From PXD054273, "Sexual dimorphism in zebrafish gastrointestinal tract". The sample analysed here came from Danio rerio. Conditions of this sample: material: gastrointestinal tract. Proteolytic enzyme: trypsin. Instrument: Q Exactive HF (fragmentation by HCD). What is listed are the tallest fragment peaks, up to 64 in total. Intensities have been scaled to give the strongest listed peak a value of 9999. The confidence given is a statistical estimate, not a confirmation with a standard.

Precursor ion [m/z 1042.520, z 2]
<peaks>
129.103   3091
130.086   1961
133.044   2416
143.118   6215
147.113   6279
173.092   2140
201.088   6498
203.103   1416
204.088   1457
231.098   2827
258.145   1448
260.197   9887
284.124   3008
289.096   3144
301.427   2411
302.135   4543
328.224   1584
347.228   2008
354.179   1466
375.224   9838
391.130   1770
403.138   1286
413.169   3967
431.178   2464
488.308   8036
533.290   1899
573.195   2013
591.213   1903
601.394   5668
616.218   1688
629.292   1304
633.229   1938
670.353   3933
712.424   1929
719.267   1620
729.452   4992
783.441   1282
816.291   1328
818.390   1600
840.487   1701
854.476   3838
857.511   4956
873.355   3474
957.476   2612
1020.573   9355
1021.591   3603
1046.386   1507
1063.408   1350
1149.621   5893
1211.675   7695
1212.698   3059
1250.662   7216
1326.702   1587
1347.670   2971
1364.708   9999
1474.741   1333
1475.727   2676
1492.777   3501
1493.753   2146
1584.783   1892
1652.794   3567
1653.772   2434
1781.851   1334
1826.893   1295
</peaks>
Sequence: (+57.02)-ISNQEEDPFIAIHADSKL
Conf.: 80%
Ions assigned:
260.197 y(2)
347.228 y(3)
533.290 y(5)
670.353 y(6)
783.441 y(7)
854.476 y(8)
1211.675 y(11)
1326.702 y(12)
1584.783 y(14)
1826.893 y(16)
957.476 y(17)^2
258.145 b(2)
629.292 b(5)
873.355 b(7)
354.179 b(3)-H2O
143.118 a(1)